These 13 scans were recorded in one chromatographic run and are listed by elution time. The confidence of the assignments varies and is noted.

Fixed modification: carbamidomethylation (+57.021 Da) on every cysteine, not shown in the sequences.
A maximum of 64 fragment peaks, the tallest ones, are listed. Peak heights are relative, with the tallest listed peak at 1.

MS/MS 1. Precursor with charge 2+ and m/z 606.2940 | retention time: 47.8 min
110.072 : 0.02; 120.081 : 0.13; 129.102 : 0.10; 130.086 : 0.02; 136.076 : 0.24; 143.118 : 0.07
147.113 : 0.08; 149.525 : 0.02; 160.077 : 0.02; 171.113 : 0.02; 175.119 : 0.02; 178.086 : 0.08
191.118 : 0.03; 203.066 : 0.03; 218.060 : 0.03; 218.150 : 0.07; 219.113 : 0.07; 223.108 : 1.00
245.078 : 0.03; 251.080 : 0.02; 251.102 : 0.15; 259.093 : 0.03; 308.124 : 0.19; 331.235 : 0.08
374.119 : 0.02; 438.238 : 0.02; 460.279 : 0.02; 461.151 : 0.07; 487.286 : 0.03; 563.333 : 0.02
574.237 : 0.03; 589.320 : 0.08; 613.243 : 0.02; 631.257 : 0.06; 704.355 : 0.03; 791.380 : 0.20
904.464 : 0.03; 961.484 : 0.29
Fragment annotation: {"y1 +K": 147.113, "y2 +A": 218.150, "y3 +I": 331.235, "y4 +E": 460.279, "y5 +E": 589.320, "y7 +SD": 791.380, "y8 +L": 904.464, "y9 +G": 961.484, "b2 +SY": 251.102, "b3 +G": 308.124, "y1-H2O": 129.102, "y1-NH3": 130.086, "a2": 223.108, "int(GL-CO)": 143.118, "int(GL)": 171.113, "int(SD)": 203.066, "int(DE)": 245.078, "int(EE)": 259.093, "int(DEE)": 374.119, "int(SDEE)": 461.151, "Imm-Y": 136.076}
Rank 1: SYGLSDEEIAK, 99%
Precursor mass error: +1.4 ppm
Stretches of unproven order: S1-Y2, S5-D6

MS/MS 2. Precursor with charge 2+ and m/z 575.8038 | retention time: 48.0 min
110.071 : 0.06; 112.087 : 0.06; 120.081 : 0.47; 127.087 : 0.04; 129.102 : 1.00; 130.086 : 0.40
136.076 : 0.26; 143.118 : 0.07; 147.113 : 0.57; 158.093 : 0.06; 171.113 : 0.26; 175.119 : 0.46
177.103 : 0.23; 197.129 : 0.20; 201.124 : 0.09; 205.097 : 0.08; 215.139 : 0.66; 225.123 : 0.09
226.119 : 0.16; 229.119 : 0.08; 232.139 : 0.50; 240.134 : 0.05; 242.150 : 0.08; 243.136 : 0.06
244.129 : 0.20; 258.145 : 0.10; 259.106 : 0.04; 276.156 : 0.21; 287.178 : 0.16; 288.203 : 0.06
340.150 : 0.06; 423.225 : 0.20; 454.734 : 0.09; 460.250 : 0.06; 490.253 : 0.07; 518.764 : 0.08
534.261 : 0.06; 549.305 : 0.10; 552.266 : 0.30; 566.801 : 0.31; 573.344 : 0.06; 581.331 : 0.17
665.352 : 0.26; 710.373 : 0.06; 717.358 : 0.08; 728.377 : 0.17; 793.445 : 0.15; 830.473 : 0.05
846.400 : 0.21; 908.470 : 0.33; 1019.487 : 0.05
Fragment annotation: {"y1 +K": 147.113, "y2 +E": 276.156, "y3 +F": 423.225, "y4 +E": 552.266, "y5 +I": 665.352, "y6 +K": 793.445, "y7 +D": 908.470, "y7^2": 454.734, "b2 +EL": 243.136, "b6": 728.377, "y1-H2O": 129.102, "y1-NH3": 130.086, "y2-H2O": 258.145, "y4-H2O": 534.261, "b2-H2O": 225.123, "b3-H2O": 340.150, "b5-H2O": 581.331, "b6-H2O": 710.373, "a2": 215.139, "precursor-H2O^2": 566.801, "int(LD-CO)": 201.124, "int(LD)": 229.119, "int(DK)": 244.129, "Imm-F": 120.081}
Rank 1: ELDKIEFEK, 99%
Precursor mass error: +1.1 ppm
Stretches of unproven order: E1-L2

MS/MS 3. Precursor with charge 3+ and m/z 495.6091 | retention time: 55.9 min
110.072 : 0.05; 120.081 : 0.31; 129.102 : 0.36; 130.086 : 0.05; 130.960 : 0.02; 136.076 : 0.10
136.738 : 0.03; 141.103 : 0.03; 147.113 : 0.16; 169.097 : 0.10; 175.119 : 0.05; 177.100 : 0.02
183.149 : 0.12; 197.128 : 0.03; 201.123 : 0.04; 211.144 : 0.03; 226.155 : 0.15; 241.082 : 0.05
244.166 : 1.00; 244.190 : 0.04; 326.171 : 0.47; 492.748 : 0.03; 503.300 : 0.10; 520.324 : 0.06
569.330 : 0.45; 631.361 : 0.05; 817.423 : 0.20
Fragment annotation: {"y1 +K": 147.113, "y2 +P": 244.166, "y5 +PID": 569.330, "b5": 503.300, "b6 +Q": 631.361, "b8 +EG": 817.423, "y1-H2O": 129.102, "y1-NH3": 130.086, "y2-H2O": 226.155, "b3-H2O^2": 141.103, "int(PI-CO)": 183.149, "int(VP)": 197.128, "int(PI)": 211.144, "int(PID)": 326.171, "Imm-F": 120.081}
Rank 1: KLGGFQEGVPIDPK, 90%
Precursor mass error: +1.3 ppm
Stretches of unproven order: K1-F5, E7-G8, P10-D12

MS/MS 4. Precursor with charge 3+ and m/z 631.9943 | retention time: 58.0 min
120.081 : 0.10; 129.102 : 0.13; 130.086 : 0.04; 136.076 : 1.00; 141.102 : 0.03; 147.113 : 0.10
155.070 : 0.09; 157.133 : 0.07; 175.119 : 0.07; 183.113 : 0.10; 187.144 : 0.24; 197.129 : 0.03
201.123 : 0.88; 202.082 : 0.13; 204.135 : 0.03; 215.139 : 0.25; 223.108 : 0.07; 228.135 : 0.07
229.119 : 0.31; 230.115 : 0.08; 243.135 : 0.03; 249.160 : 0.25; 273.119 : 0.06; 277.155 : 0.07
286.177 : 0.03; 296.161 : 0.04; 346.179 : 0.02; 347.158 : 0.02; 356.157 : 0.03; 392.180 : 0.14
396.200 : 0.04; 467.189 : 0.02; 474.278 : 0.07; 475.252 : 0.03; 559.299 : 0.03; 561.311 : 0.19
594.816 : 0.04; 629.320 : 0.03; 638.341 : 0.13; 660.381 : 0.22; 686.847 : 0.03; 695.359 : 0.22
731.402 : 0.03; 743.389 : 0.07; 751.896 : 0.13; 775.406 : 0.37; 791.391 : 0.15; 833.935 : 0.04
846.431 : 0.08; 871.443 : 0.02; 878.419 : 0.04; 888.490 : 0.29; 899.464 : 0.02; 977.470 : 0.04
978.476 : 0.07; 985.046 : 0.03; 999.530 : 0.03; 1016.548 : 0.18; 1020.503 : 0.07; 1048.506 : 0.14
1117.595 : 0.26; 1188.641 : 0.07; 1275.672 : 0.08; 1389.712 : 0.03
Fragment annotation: {"y1 +K": 147.113, "y4 +GNR": 474.278, "y5 +S": 561.311, "y6 +V": 660.381, "y7 +D": 775.406, "y8 +I": 888.490, "y9 +Q": 1016.548, "y10 +T": 1117.595, "y10^2": 559.299, "y11 +A": 1188.641, "y11^2": 594.816, "y12 +S": 1275.672, "y12^2": 638.341, "y13 +N": 1389.712, "y13^2": 695.359, "y14^2 +I": 751.896, "b2 +DL": 229.119, "b3 +Y": 392.180, "b8": 878.419, "y1-H2O": 129.102, "y1-NH3": 130.086, "y9-NH3": 999.530, "y12-H2O^2": 629.320, "y13-NH3^2": 686.847, "y14-NH3^2": 743.389, "a2": 201.123, "int(NS)": 202.082, "int(IN)": 228.135, "int(TQ)": 230.115, "int(LY-CO)": 249.160, "int(NSA)": 273.119, "int(LY)": 277.155, "Imm-Y": 136.076}
Rank 1: DLYINSATQIDVSGNRK, 99%
Precursor mass error: +1.0 ppm
Stretches of unproven order: D1-L2, G14-R16

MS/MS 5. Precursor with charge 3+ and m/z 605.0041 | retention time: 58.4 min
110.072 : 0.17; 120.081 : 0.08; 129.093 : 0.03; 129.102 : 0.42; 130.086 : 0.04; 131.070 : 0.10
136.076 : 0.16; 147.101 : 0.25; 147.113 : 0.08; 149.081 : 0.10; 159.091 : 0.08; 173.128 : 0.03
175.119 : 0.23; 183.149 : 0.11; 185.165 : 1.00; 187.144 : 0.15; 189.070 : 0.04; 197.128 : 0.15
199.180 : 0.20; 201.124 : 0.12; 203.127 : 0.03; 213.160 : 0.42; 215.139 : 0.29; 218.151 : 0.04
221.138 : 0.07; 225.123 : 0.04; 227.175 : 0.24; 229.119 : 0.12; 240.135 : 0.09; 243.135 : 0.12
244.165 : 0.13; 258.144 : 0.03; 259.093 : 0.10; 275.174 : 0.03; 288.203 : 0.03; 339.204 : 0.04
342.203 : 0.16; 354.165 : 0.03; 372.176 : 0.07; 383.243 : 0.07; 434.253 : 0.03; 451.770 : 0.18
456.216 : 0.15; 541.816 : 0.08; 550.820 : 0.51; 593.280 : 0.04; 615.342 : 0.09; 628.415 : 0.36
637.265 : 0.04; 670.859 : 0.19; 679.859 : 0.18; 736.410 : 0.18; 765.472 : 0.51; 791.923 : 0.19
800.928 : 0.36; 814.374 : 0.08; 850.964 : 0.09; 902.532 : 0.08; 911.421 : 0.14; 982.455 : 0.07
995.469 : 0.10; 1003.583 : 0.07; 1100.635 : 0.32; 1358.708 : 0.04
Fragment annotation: {"y1 +R": 175.119, "y2 +L": 288.203, "y6": 628.415, "y7 +H": 765.472, "y7^2": 383.243, "y8 +H": 902.532, "y8^2": 451.770, "y9 +T": 1003.583, "y10 +P": 1100.635, "y10^2": 550.820, "y11^2 +E": 615.342, "y12 +E": 1358.708, "y12^2": 679.859, "y13^2 +I": 736.410, "y14^2 +E": 800.928, "b2 +LV": 213.160, "b3 +E": 342.203, "y10-H2O^2": 541.816, "y12-H2O^2": 670.859, "y14-H2O^2": 791.923, "a2": 185.165, "int(VE-CO)": 201.124, "int(EI-CO)": 215.139, "int(EI-H2O)": 225.123, "int(VE)": 229.119, "int(EI)": 243.135, "int(EE)": 259.093, "int(EIE-H2O)": 354.165, "int(EIE)": 372.176, "Imm-H": 110.072}
Rank 1: LVEIEEPTHHGALVLR, 99%
Precursor mass error: +0.6 ppm
Stretches of unproven order: L1-V2, G11-V14

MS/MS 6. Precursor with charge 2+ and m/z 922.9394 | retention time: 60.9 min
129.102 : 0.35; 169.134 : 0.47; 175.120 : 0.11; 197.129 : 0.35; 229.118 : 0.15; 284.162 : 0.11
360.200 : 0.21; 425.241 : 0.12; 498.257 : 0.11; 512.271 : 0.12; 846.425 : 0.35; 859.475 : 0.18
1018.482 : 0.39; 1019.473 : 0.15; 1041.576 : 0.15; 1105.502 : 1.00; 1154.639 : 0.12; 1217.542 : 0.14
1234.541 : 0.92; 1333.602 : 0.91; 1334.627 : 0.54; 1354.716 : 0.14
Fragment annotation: {"y1 +R": 175.120, "y3 +GQ": 360.200, "y7": 846.425, "y9 +GD": 1018.482, "y10 +S": 1105.502, "y11 +E": 1234.541, "y12 +V": 1333.602, "b2 +LD": 229.118, "b5 +SPV": 512.271, "int(PV-CO)": 169.134, "int(PV)": 197.129, "int(SPV)": 284.162, "int(PVVE)": 425.241}
Rank 1: LDSPVVESGDNWSVGQR, 99%
Precursor mass error: -3.1 ppm
Stretches of unproven order: L1-D2, S3-V5, G9-D10, N11-V14, G15-Q16

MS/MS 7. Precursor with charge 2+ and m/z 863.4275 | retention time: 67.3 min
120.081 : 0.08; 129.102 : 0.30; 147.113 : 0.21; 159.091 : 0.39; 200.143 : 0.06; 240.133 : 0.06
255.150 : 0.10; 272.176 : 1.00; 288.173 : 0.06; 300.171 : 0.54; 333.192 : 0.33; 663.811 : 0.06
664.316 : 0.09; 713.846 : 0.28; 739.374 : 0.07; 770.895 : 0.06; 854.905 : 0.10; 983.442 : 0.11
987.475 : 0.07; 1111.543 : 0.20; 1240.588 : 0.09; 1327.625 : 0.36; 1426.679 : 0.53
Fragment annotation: {"y1 +K": 147.113, "y2 +W": 333.192, "y6": 739.374, "y8 +ED": 983.442, "y9 +K": 1111.543, "y10 +E": 1240.588, "y11 +S": 1327.625, "y11^2": 664.316, "y12 +V": 1426.679, "y12^2": 713.846, "b2 +WI": 300.171, "b8": 987.475, "y1-H2O": 129.102, "a2": 272.176, "precursor-NH3^2": 854.905, "Imm-W": 159.091}
Rank 1: WIVSEKEDYSGVWK, 99%
Precursor mass error: -0.3 ppm
Stretches of unproven order: W1-I2, E7-D8, Y9-V12

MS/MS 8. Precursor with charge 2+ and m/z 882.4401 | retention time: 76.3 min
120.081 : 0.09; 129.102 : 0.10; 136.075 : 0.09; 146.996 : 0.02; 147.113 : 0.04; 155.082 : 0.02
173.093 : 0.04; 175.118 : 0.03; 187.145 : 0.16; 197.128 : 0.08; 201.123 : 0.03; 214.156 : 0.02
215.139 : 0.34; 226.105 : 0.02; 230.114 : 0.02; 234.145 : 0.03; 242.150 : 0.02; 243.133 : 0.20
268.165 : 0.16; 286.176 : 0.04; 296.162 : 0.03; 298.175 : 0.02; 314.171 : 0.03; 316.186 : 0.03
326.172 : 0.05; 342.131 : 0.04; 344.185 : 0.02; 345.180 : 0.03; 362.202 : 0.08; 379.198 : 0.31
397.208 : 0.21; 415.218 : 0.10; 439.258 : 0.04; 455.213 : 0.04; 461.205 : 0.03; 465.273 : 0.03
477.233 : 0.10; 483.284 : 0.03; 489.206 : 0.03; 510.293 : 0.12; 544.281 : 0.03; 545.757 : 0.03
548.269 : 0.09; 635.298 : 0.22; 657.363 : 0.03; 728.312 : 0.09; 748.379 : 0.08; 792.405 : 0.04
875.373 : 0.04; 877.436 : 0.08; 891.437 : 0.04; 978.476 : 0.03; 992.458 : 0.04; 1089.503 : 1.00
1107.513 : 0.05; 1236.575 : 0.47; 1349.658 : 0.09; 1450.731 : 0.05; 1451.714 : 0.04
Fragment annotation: {"y1 +K": 147.113, "y2 +S": 234.145, "y3 +Q": 362.202, "y4 +D": 477.233, "y5 +A": 548.269, "y6 +S": 635.298, "y7 +I": 748.379, "y8 +E": 877.436, "y9 +D": 992.458, "y10 +P": 1089.503, "y11 +F": 1236.575, "y12 +L": 1349.658, "b2 +EL": 243.133, "b3 +A": 314.171, "b4 +T": 415.218, "y1-H2O": 129.102, "y3-NH3": 345.180, "b3-H2O": 296.162, "b4-H2O": 397.208, "b5-H2O": 510.293, "b6-H2O": 657.363, "a2": 215.139, "a3": 286.176, "int(AT-H2O)": 155.082, "int(AT)": 173.093, "int(IS)": 201.123, "int(PDE)": 342.131, "int(PDEI)": 455.213, "Imm-F": 120.081}
Rank 1: ELATLFPDEISADQSK, 99%
Precursor mass error: +1.8 ppm
Stretches of unproven order: E1-L2

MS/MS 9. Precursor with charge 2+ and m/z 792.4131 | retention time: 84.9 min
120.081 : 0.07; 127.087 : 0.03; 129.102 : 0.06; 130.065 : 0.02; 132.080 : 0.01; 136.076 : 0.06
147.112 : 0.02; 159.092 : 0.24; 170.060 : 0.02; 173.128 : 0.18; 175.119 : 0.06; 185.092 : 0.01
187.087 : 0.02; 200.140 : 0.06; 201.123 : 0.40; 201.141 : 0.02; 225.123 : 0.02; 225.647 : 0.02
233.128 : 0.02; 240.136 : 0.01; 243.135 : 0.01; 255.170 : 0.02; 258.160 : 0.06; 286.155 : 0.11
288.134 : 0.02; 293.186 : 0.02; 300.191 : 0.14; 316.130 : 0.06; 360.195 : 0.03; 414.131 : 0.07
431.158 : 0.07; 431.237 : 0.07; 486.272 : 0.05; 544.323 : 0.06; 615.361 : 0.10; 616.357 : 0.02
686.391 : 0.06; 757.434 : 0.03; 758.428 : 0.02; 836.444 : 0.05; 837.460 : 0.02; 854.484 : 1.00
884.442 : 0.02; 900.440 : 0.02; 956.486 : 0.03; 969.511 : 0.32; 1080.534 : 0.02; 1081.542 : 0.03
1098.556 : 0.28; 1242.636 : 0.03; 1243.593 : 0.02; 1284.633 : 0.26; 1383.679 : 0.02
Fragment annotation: {"y1 +R": 175.119, "y3 +NA": 360.195, "y4 +A": 431.237, "y5 +L": 544.323, "y6 +A": 615.361, "y7 +A": 686.391, "y8 +A": 757.434, "y9 +P": 854.484, "y10 +D": 969.511, "y11 +E": 1098.556, "y12 +W": 1284.633, "b2 +SL": 201.123, "b3 +V": 300.191, "b4 +W": 486.272, "y9-NH3": 837.460, "y11-H2O": 1080.534, "y11-NH3": 1081.542, "a2": 173.128, "int(PAA)": 240.136, "int(VW-CO)": 258.160, "int(VW)": 286.155, "int(WE-CO)": 288.134, "int(WE)": 316.130, "int(WED)": 431.158, "Imm-W": 159.092}
Rank 1: SLVWEDPAAALANAR, 99%
Precursor mass error: +0.8 ppm
Stretches of unproven order: S1-L2, N13-A14

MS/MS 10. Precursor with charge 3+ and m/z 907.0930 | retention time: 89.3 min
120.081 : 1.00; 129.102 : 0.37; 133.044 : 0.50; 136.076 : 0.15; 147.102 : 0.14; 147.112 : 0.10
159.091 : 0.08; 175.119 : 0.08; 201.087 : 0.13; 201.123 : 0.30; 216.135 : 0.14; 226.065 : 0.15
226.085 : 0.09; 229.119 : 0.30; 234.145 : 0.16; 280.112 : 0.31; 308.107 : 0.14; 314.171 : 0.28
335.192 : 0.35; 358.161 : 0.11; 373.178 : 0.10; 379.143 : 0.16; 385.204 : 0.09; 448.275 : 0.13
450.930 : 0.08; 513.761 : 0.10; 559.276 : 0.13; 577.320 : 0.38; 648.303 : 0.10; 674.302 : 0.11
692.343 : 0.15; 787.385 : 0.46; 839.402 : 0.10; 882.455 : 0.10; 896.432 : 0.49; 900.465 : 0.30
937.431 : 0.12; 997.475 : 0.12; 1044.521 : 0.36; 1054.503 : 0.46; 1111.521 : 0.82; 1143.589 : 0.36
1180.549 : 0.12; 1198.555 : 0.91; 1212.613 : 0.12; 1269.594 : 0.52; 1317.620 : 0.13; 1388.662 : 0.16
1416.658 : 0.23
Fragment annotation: {"y1 +K": 147.112, "y2 +S": 234.145, "y3 +T": 335.192, "y4 +L": 448.275, "y5 +E": 577.320, "y6 +D": 692.343, "y7 +F": 839.402, "y8 +G": 896.432, "y9 +T": 997.475, "y10 +G": 1054.503, "y11 +G": 1111.521, "y12 +S": 1198.555, "y13 +A": 1269.594, "y14 +F": 1416.658, "b2 +DL": 229.119, "b5 +SKD": 559.276, "b6 +D": 674.302, "b7 +L": 787.385, "b8 +L": 900.465, "b10 +SG": 1044.521, "b11 +V": 1143.589, "y1-H2O": 129.102, "y2-H2O": 216.135, "y12-H2O": 1180.549, "b8-H2O": 882.455, "b10-H2O^2": 513.761, "a2": 201.123, "int(CF-CO)": 280.112, "int(CF)": 308.107, "int(DEL)": 358.161, "int(CFA)": 379.143, "Imm-F": 120.081, "Imm-C(cam)": 133.044}
Rank 1: DLSKDDLLSGVCFASGGTGFDELTSK, 99%
Precursor mass error: -4.5 ppm
Stretches of unproven order: D1-L2, S3-D5, S9-G10

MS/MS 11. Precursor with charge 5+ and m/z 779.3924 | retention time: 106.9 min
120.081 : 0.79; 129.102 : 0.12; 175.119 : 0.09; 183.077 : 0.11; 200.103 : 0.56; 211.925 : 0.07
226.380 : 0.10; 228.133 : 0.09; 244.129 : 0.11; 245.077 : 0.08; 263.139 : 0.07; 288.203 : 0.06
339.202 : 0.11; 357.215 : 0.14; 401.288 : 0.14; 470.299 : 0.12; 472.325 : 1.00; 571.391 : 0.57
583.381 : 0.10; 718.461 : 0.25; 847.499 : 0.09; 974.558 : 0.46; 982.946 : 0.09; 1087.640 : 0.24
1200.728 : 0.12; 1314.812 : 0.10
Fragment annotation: {"y1 +R": 175.119, "y2 +L": 288.203, "y3 +L": 401.288, "y4 +A": 472.325, "y5 +V": 571.391, "y6 +F": 718.461, "y7 +E": 847.499, "b2 +AQ": 200.103, "b2-NH3": 183.077, "int(LN)": 228.133, "int(DE)": 245.077, "Imm-F": 120.081}
Rank 1: AQLNATLNHYKDEYGEDILKQLEDEDEFVALLR, 90%
Precursor mass error: +2.3 ppm
Stretches of unproven order: A1-Q2, L3-D26
Likely also present: DKLILPFLELDIK, 2+, precursor 778.97. Ions: b2 244.129, b3 357.215, b4 470.299, b5 583.381, y8 974.558, y9 1087.640, y10 1200.728

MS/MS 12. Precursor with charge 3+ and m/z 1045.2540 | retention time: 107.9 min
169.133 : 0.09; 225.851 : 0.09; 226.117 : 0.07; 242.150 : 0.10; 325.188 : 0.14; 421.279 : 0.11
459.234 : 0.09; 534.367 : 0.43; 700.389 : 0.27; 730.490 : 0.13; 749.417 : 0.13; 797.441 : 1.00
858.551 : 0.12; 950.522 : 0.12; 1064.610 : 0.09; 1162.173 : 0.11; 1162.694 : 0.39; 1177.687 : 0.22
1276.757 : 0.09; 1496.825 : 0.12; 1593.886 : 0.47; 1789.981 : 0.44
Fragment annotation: {"y13^2": 700.389, "y14 +P": 1496.825, "y15 +P": 1593.886, "y15^2": 797.441, "y17 +PV": 1789.981, "y22^2": 1162.173, "b3-H2O": 226.117, "int(PVQ)": 325.188, "int(PPLL)": 421.279, "int(PPLLI)": 534.367}
Rank 1: AATGWPVQPPLLIPVPPPPHPAIAELDAIR, 60%

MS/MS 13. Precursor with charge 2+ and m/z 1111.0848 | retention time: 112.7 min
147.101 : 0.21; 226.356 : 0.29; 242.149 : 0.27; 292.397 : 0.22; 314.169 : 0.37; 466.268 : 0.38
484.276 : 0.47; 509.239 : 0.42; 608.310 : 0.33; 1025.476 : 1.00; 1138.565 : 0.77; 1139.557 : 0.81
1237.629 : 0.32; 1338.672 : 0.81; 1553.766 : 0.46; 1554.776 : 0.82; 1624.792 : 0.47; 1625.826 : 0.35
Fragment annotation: {"y5": 509.239, "y6 +V": 608.310, "y11": 1025.476, "y12 +L": 1138.565, "y13 +V": 1237.629, "y14 +T": 1338.672, "y16 +SQ": 1553.766, "y17 +A": 1624.792, "b3 +ELA": 314.169, "b5 +LG": 484.276, "b5-H2O": 466.268, "int(ALG)": 242.149, "y16 13C": 1554.776}
Rank 1: ELALGLASQTVLGAASMVSGMSK, 90%
Precursor mass error: +2.5 ppm
Stretches of unproven order: E1-A3, L4-G5, S8-Q9, G13-M17, S19-K23

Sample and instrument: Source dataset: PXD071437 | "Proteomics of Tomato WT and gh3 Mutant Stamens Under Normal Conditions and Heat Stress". Taxonomy: Solanum lycopersicum. Recorded for this sample: strain: Micro-Tom; material: stamens from 10 mm floral buds. The protease here was trypsin. Mass spectrometer used: Q Exactive.